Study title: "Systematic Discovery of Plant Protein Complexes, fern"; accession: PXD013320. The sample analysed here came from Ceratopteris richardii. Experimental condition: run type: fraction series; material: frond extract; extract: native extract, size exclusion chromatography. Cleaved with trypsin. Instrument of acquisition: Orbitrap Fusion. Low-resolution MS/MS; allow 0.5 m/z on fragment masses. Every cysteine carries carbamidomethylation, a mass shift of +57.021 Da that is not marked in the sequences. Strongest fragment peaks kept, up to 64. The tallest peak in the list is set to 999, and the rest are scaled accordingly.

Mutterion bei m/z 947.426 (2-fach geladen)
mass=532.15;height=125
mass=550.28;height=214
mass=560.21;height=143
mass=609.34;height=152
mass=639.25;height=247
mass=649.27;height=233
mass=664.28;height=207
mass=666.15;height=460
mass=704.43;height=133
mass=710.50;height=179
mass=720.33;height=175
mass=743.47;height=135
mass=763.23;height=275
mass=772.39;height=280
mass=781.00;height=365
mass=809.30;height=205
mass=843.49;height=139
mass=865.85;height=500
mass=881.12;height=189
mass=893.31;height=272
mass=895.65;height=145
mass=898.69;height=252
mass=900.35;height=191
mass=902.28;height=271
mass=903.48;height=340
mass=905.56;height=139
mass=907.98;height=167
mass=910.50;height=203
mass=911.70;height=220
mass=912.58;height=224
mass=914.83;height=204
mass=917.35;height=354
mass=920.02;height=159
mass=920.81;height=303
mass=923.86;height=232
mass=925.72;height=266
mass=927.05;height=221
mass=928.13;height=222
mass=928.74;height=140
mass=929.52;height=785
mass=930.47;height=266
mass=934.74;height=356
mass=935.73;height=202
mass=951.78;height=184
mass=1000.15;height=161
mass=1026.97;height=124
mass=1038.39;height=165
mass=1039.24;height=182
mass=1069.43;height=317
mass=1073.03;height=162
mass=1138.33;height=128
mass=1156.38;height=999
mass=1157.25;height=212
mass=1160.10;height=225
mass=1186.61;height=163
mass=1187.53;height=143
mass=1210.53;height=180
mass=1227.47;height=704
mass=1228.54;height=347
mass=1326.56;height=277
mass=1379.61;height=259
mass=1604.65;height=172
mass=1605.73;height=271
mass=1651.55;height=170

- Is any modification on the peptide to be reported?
  No, none to report.

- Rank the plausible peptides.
  #1 SFVYAVASQCDGGYVDR (confidence 99%)

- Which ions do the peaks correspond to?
  m/z 1156.38: y10
m/z 1227.47: y11
m/z 666.15: y6
m/z 781.00: y14++
m/z 1069.43: y9
m/z 1326.56: y12
m/z 1379.61: y13-H2O
m/z 639.25: a6
m/z 649.27: b6-H2O or y6-NH3
m/z 550.28: b5-H2O
m/z 1157.25: y10 M+1
m/z 1210.53: b11-H2O
m/z 720.33: b7-H2O
m/z 1604.65: b15
m/z 609.34: y5

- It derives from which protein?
  Isovaleryl-CoA dehydrogenase, mitochondrial (KP509_36G039900, A0A8T2QBU9), residues 332 to 348.